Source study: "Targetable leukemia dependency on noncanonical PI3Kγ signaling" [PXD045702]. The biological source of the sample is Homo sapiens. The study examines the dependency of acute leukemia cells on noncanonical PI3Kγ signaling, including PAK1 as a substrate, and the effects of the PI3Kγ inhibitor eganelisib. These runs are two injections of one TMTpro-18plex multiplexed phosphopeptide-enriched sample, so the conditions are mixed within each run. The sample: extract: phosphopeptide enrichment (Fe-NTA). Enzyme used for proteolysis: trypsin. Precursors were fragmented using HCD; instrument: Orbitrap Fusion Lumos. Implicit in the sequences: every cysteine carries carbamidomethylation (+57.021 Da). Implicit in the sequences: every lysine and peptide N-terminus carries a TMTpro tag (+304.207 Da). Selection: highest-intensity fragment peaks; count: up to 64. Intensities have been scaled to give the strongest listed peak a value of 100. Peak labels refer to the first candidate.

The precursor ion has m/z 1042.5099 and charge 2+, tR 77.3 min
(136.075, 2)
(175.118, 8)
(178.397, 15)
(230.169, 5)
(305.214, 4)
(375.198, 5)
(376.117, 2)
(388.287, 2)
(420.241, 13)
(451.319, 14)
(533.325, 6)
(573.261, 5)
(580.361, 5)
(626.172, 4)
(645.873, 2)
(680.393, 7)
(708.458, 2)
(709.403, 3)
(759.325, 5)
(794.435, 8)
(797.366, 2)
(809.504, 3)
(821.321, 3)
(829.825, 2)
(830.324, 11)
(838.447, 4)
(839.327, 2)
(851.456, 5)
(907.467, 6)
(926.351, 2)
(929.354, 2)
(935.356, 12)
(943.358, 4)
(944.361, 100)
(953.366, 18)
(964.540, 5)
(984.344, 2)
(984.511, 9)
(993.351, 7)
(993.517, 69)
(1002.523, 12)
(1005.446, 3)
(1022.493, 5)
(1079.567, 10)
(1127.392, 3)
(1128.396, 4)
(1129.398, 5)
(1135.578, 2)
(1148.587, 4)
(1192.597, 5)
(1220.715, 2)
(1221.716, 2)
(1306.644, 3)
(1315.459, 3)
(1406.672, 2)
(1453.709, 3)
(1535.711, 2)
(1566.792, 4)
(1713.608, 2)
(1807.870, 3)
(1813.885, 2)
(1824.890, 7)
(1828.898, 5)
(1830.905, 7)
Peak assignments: 451.32 (y1 +K), 580.36 (y2 +E), 709.40 (y3 +E), 838.45 (y4 +E), 1005.45 (y5 +S(ph)), 420.24 (b1 +D), 533.33 (b2 +L), 680.39 (b3 +F), 794.44 (b4 +N), 851.46 (b5 +G), 964.54 (b6 +L), 1079.57 (b7 +D), 907.47 (y5-98), 1022.49 (y6-98), 1135.58 (y7-98), 1192.60 (y8-98), 1306.64 (y9-98), 1453.71 (y10-98), 1566.79 (y11-98), 1148.59 (b8-98), 1406.67 (b10-98), 1535.71 (b11-98), 993.52 (p-98(2+)), 305.21 (tag ion)
Peptide: DLFNGLDS(ph)EEEK
Confidence: confident, 99%
Other possibilities: none
PTMs: phosphorylation on S8
Molecular formula: C75[13C]14H141N16[15N]4O34P
Calculated monoisotopic mass: 2083.0008 Da
Measured neutral mass: 2083.005 Da
Order taken from the database: none